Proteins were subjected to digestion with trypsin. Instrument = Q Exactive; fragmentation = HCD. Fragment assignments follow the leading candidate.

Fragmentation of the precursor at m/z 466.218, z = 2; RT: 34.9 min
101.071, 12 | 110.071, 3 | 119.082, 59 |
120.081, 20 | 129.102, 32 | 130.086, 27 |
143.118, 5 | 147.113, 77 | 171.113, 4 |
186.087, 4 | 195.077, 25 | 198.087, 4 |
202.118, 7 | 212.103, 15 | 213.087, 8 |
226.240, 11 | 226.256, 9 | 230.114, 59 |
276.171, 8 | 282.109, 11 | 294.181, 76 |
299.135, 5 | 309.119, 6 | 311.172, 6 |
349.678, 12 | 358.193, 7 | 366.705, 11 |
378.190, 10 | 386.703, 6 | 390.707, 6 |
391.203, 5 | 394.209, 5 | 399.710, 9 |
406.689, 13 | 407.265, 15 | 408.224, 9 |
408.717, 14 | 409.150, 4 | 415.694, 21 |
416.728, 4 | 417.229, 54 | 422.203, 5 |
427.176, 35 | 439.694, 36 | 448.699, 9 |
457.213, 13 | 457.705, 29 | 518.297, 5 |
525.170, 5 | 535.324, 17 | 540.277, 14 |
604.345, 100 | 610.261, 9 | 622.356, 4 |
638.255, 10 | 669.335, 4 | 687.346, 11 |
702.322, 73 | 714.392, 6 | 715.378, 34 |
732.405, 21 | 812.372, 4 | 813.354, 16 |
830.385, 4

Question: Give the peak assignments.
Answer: 147.113 (y1 +K) | 294.181 (y2 +F) | 407.265 (y3 +I) | 535.324 (y4 +Q) | 702.322 (y5 +S(ph)) | 830.385 (y6 +Q) | 415.694 (y6^2) | 230.114 (b2 +TQ) | 525.170 (b4 +S(ph)Q) | 638.255 (b5 +I) | 129.102 (y1-H2O) | 130.086 (y1-NH3) | 276.171 (y2-H2O) | 518.297 (y4-NH3) | 604.345 (y5-H3PO4) | 732.405 (y6-H3PO4) | 812.372 (y6-H2O) | 813.354 (y6-NH3) | 366.705 (y6-H3PO4^2) | 406.689 (y6-H2O^2) | 212.103 (b2-H2O) | 213.087 (b2-NH3) | 299.135 (b3-H3PO4) | 540.277 (b5-H3PO4) | 687.346 (b6-H3PO4) | 202.118 (a2) | 610.261 (a5) | 417.229 (precursor-H3PO4^2) | 457.213 (precursor-H2O^2) | 457.705 (precursor-NH3^2) | 409.150 (internal S(ph)QI) | 101.071 (imm Q) | 120.081 (imm F)

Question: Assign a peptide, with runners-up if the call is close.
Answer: TQS(ph)QIFK
Confidence: firm, 99%
Other contenders: none

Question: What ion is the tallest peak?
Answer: The ion y5-H3PO4 accounts for m/z 604.345: the last 5 residues (SQIFK), charge 1+ after loss of phosphoric acid.

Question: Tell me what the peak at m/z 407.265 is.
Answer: The peak at m/z 407.265 is the ion y3, which here means the last 3 residues (IFK), charge 1+.

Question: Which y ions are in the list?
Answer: y1, y2, y3, y4, y5 and y6.

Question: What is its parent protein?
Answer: Putative white-brown complex homolog protein 30 (WBC30, Q9SJK6), residues 437 to 443; it is shared, with other genes numbering 7.